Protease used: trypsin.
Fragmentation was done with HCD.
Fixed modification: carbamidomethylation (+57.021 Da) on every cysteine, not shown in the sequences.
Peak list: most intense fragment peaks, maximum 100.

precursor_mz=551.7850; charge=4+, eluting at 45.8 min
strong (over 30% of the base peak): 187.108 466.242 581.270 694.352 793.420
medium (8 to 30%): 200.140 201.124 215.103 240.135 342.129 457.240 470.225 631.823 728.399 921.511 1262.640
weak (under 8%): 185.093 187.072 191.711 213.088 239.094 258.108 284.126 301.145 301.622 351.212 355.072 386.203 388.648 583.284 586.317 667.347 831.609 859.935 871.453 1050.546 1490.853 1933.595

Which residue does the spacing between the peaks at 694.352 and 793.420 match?
The residue mass of valine (V) is 99.068, which matches the gap of 99.068.

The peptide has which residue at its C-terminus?
It is arginine (R).

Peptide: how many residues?
21 residues long.

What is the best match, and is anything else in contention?
1) DVSLAKADAAPDEKVLDSGFR 0.99

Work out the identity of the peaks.
ion	m/z
int. PD-CO	185.093
int. AD	187.072
a2	187.108
int. AK	200.140
int. SL	201.124
int. PD	213.088
b2	215.103
int. AAP	240.135
int. ADA	258.108
b3-H2O	284.126
int. PDE	342.129
int. AKAD	386.203
y4	466.242
int. PDEK	470.225
y5	581.270
y11^2	631.823
y12^2	667.347
y6	694.352
y7	793.420
y16^2	859.935
b9	871.453
y8	921.511
y9	1050.546
y11	1262.640